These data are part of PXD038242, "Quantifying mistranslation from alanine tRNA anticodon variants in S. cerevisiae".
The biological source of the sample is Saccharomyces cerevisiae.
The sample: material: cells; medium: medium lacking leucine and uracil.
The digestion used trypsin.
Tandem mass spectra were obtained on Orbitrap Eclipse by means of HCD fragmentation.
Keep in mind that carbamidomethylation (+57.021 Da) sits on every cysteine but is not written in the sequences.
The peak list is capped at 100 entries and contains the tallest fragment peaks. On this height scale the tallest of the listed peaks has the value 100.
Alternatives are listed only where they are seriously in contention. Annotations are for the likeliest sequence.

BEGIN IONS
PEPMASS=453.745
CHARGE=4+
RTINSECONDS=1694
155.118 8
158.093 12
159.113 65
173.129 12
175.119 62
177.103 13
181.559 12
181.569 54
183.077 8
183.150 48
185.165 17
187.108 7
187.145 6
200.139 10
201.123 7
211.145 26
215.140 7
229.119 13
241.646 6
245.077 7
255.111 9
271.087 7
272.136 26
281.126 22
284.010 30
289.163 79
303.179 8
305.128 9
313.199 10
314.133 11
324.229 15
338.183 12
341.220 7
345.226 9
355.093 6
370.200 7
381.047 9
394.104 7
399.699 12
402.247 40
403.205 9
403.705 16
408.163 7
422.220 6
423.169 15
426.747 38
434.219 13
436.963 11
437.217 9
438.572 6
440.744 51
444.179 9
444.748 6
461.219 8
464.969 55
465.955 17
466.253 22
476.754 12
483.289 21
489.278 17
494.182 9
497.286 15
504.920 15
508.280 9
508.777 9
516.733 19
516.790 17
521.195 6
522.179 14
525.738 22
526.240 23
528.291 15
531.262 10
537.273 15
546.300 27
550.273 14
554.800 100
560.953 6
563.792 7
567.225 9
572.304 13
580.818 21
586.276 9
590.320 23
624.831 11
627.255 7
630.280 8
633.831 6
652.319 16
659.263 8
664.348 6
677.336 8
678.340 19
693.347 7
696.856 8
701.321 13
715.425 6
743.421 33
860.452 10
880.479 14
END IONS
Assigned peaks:
- 175.119: y1
- 289.163: y2
- 402.247: y3
- 489.278: y4
- 546.300: y5
- 313.199: b3
- 743.421: b6
- 880.479: b7
- 440.744: b7^2+
- 497.286: b8^2+
- 554.800: b9^2+
- 370.200: b9^3+
- 590.320: b10^2+
- 633.831: b11^2+
- 158.093: y1-NH3
- 272.136: y2-NH3
- 528.291: y5-H2O
- 693.347: y12-NH3^2+
- 624.831: b11-H2O^2+
- 696.856: b13-H2O^2+
- 715.425: a6
- 437.217: internal HIDA
Candidate sequences: {"GVRPYK(+42.01)HIDASGSINR": "75%", "(+42.01)-GVRPYKHIDASGSINR": "25%"}
The site of the modification is ambiguous.